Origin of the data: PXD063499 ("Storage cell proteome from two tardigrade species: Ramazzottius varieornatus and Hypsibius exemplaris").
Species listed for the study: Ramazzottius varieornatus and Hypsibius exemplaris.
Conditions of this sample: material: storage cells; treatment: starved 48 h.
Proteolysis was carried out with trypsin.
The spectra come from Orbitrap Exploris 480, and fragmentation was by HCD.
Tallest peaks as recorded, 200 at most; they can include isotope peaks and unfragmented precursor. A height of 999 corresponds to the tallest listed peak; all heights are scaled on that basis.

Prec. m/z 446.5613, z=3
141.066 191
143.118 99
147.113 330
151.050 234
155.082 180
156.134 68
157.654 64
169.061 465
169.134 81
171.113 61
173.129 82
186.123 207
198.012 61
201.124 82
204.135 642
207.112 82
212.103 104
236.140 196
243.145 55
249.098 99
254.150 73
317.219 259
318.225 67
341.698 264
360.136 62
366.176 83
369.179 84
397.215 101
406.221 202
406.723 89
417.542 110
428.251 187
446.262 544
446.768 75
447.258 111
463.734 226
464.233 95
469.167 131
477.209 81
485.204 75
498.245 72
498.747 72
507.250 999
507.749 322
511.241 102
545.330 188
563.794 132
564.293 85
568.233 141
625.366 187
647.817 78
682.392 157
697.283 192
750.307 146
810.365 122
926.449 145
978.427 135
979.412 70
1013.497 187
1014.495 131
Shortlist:
1. AT[-18.0106]GLSDEHVEIGK [0.85]
Mass error: -0.2 ppm
Share of listed intensity explained: 66%
Bonds covered: 10 of 12
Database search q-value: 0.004
Protein: Retinitis pigmentosa 9 protein-like protein (BV898_12670, A0A1W0WD51)
Precursor neutral mass: 1336.662 Da
Stretches of unproven order: A1-T2, V9-E10
Peak annotations: internal T[-18.0106]G 141.07 | internal GL-CO 143.12 | y1 147.11 | b2 155.08 | internal GL 171.11 | internal LS-CO 173.13 | y2-H2O 186.12 | internal LS 201.12 | y2 204.14 | b3 212.10 | internal T[-18.0106]GL-H2O 236.14 | internal T[-18.0106]GL 254.15 | y3 317.22 | y3 13C 318.23 | y6++ 341.70 | internal EHV 366.18 | y7-H2O++ 397.22 | y7++ 406.22 | y7++ 13C 406.72 | y4-H2O 428.25 | y8++ 463.73 | y8++ 13C 464.23 | internal SDEH 469.17 | y9-H2O++ 498.25 | y9-H2O++ 13C 498.75 | y9++ 507.25 | y9++ 13C 507.75 | b10++ 511.24 | y5 545.33 | y10++ 563.79 | y10++ 13C 564.29 | y6 682.39 | y8 926.45 | y9 1013.50 | y9 13C 1014.50